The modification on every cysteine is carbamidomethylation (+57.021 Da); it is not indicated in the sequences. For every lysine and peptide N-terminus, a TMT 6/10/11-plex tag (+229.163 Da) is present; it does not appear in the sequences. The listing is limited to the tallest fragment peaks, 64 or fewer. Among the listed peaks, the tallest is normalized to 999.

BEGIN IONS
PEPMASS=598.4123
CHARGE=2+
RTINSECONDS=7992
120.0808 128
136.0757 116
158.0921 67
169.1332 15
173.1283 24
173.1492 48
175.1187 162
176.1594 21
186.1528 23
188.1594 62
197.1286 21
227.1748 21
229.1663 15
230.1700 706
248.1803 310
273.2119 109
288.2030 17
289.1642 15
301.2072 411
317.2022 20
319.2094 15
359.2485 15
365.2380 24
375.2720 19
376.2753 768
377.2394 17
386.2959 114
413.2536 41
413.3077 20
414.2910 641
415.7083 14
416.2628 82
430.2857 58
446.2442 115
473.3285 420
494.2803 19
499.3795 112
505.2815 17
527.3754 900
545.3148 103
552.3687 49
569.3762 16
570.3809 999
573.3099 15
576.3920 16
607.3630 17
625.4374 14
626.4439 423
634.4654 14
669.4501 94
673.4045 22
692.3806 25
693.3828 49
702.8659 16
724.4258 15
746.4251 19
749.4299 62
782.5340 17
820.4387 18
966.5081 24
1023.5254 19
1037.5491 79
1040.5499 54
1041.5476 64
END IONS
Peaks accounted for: int(VP-CO) = 169.1332; int(VP) = 197.1286; int(LL) = 227.1748; intact tag = 230.1700; a1 = 273.2119; b1 = 301.2072; y1-NH3 = 359.2485; y1 = 376.2753; a2 = 386.2959; b2 = 414.2910; y2 = 473.3285; a3 = 499.3795; b3 = 527.3754; y3-H2O = 552.3687; y3 = 570.3809; b4 = 626.4439; y4 = 669.4501; y5 = 782.5340
ID: ALLVPPK
Estimated confidence: 99%
Modifications: only the fixed ones | Theoretical neutral mass: 1194.8106 Da | Error: -0.4 ppm | Matched intensity: 73% | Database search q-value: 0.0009 | Source protein: SH3 and PX domain-containing protein 2B (SH3PXD2B, A1X283) | Location: 797-803 | Protein's organism: Homo sapiens
Likely co-fragmented peptide: TDVFQSLR, 2+, precursor 597.84. Ions: y1 = 175.1187; y2 = 288.2030; b2 = 446.2442; b3 = 545.3148; b4 = 692.3806; y6 = 749.4299; b5 = 820.4387

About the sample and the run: Source organism: Homo sapiens. Recorded for this sample: material: lung tissue; clinical group: never-smoker lung adenocarcinoma without EGFR or ALK alteration; extract: tryptic peptides, high-pH reversed-phase fraction, global proteome; fraction: 5. Cleavage enzyme: trypsin. MS2 spectra: HCD, acquired on Q Exactive.